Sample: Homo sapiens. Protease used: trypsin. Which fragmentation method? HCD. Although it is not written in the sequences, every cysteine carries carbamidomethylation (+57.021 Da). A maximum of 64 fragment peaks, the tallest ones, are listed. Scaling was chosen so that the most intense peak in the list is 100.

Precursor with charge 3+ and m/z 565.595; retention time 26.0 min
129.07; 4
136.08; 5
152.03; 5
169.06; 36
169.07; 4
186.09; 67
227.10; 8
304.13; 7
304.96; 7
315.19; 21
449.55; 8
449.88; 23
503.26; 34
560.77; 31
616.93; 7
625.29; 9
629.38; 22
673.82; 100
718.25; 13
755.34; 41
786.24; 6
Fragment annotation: 629.38 [y5], 315.19 [y5++], 503.26 [y9++], 560.77 [y10++], 625.29 [y11++], 673.82 [y12++], 449.55 [y12+++], 755.34 [y13++], 186.09 [b2], 169.06 [b2-NH3], 227.10 [PE internal], 136.08 [immonium Y]
Matches:
1. GQYPEDSSSDGLRQR (0.90)
PTMs: none
Calculated monoisotopic mass: 1693.7656 Da
Backbone bonds with an ion: 6 of 14
Protein match: Homocysteine-responsive endoplasmic reticulum-resident ubiquitin-like domain member 1 protein (HERPUD1, Q15011)
Protein positions: 114-128
Measured neutral mass: 1693.763 Da
Order taken from the database: G1-Q2, S7-D10, G11-R15